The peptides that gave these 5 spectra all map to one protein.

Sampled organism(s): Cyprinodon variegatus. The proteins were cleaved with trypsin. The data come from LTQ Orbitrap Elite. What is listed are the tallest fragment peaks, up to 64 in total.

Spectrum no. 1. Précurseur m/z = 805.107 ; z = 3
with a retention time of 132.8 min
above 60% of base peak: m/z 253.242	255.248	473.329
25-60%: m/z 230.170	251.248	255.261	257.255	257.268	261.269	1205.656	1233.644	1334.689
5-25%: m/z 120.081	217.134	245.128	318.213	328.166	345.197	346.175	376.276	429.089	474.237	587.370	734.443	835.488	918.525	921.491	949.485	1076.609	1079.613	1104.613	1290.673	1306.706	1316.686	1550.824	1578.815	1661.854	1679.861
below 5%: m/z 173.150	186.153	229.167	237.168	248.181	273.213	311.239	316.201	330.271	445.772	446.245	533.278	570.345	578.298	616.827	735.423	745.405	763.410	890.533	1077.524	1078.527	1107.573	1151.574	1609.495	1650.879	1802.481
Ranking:
1. [TMT6plex]-DESK[TMT6plex]WETPFTFNPK[TMT6plex] (prob. 99%)
Peaks accounted for:
376.276: y1+
473.329: y2+
237.168: y2++
587.370: y3+
734.443: y4+
835.488: y5+
1079.613: y7+
345.197: b1+
474.237: b2+
918.525: b4+
1104.613: b5+
1233.644: b6+
1334.689: b7+
1578.815: b9+
1679.861: b10+
570.345: y3-NH3+
1316.686: b7-H2O+
1661.854: b10-H2O+
446.245: a2+
533.278: a3+
890.533: a4+
1076.609: a5+
1205.656: a6+
1306.706: a7+
1550.824: a9+
328.166: internal TPF-H2O
346.175: internal TPF
120.081: immonium F
230.170: tag ion

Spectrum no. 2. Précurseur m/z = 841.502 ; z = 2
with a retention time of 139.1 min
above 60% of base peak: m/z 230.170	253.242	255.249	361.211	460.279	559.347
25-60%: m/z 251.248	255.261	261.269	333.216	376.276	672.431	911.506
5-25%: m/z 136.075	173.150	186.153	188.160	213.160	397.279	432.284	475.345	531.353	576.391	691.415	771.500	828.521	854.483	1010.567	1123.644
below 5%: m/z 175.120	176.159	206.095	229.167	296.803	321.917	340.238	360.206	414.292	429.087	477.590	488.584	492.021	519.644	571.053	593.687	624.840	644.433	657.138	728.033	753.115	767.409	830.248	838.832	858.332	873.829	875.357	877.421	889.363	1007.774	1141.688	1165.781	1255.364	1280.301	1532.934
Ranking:
1. [TMT6plex]-MVVLVGYDTVK[TMT6plex] (prob. 99%)
Peaks accounted for:
376.276: y1+
475.345: y2+
576.391: y3+
691.415: y4+
854.483: y5+
911.506: y6+
1010.567: y7+
361.211: b1+
460.279: b2+
559.347: b3+
672.431: b4+
771.500: b5+
828.521: b6+
333.216: a1+
432.284: a2+
531.353: a3+
644.433: a4+
213.160: internal VL
136.075: immonium Y
230.170: tag ion

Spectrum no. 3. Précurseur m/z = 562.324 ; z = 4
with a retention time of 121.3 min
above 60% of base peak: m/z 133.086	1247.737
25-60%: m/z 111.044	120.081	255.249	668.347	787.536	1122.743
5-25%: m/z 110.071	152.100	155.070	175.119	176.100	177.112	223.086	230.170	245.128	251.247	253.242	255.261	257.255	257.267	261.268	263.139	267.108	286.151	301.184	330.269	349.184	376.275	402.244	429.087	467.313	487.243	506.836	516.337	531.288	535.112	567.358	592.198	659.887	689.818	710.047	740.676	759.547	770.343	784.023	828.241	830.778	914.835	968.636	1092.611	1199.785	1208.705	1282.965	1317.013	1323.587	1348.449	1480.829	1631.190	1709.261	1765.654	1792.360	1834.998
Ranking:
1. [TMT6plex]-K[TMT6plex]SLPFTDAFIHEVQR (prob. 99%)
Peaks accounted for:
175.119: y1+
402.244: y3+
531.288: y4+
668.347: y5+
487.243: y12+++
787.536: b3+
516.337: b5++
1247.737: b7+
659.887: b8++
286.151: y2-NH3+
759.547: a3+
110.071: immonium H
120.081: immonium F
230.170: tag ion

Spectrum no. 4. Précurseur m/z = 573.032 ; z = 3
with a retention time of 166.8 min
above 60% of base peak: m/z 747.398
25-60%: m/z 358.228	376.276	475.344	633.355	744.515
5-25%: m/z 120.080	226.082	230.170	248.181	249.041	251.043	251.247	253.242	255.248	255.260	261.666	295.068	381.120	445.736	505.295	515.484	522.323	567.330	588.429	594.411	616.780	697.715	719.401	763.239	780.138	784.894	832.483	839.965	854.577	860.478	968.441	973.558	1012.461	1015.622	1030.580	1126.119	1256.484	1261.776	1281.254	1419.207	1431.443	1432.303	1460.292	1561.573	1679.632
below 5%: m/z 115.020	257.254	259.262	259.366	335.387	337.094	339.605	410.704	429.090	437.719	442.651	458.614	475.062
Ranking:
1. [TMT6plex]-QFQNLLGVLVK[TMT6plex] (prob. 99%)
Peaks accounted for:
376.276: y1+
475.344: y2+
588.429: y3+
744.515: y5+
358.228: b1+
505.295: b2+
633.355: b3+
747.398: b4+
860.478: b5+
973.558: b6+
1030.580: b7+
719.401: a4+
832.483: a5+
120.080: immonium F
230.170: tag ion

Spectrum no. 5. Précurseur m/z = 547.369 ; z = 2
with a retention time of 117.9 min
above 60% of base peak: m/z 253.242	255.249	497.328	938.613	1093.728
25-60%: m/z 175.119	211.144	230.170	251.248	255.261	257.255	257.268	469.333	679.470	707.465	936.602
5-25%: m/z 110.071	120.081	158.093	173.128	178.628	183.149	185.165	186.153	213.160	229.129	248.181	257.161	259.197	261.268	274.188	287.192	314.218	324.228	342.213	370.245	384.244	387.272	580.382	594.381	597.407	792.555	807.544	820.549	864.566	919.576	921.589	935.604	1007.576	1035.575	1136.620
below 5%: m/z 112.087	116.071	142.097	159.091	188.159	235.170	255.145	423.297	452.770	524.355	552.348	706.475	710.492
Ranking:
1. [TMT6plex]-GPLPILVR (prob. 99%)
Peaks accounted for:
175.119: y1+
274.188: y2+
387.272: y3+
597.407: y5+
710.492: y6+
807.544: y7+
287.192: b1+
384.244: b2+
497.328: b3+
594.381: b4+
707.465: b5+
820.549: b6+
158.093: y1-NH3+
257.161: y2-NH3+
370.245: y3-NH3+
580.382: y5-NH3+
259.197: a1+
469.333: a3+
679.470: a5+
792.555: a6+
1093.728: prec+
324.228: internal LPI
423.297: internal PILV
112.087: immonium R-NH3
230.170: tag ion

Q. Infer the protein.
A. Cytochrome P450 2F5-like (A0A3Q2FQF3).

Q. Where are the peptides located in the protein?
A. MVVLVGYDTVK (74-84), GPLPILVR (98-105), QFQNLLGVLVK (193-203), KSLPFTDAFIHEVQR (343-357), DESKWETPFTFNPK (397-410).

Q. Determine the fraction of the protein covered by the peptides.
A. Coverage by residue: 59 of 490 (12%).